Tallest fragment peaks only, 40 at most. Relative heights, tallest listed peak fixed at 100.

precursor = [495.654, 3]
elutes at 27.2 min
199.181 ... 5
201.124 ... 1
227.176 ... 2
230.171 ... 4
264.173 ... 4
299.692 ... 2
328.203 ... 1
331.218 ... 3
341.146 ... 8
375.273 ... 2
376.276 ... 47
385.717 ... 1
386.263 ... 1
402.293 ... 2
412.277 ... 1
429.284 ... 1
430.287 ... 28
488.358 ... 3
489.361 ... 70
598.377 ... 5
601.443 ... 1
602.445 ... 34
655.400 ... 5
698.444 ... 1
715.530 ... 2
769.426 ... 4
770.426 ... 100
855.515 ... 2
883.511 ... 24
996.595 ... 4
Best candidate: [TMT6plex]-TVPAGDILIK[TMT6plex] - 99%
Modifications: a TMT 6/10/11-plex tag on the N-terminus and a TMT 6/10/11-plex tag on K10
Molecular formula: C63[13C]8H123N13[15N]2O18
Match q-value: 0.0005
Measured neutral mass: 1483.940 Da
Fragment ions: 199.181: int(IL-CO) | 227.176: int(IL) | 230.171: cleaved tag | 331.218: b1 | 341.146: int(PAGD) | 376.276: y1 | 402.293: a2 | 412.277: b2-H2O | 430.287: b2 | 489.361: y2 | 598.377: b4 | 602.445: y3 | 655.400: b5 | 715.530: y4 | 770.426: b6 | 855.515: a7 | 883.511: b7 | 996.595: b8

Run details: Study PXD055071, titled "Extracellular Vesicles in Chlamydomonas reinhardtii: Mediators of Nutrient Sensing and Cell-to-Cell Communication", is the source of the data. This one is from Chlamydomonas reinhardtii. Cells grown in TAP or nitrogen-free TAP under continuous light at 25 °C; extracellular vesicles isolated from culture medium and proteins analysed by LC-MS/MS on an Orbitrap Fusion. Sample details: material: extracellular vesicles from culture medium. Protease for the digest: trypsin. How were the spectra acquired? On Orbitrap Fusion, using HCD.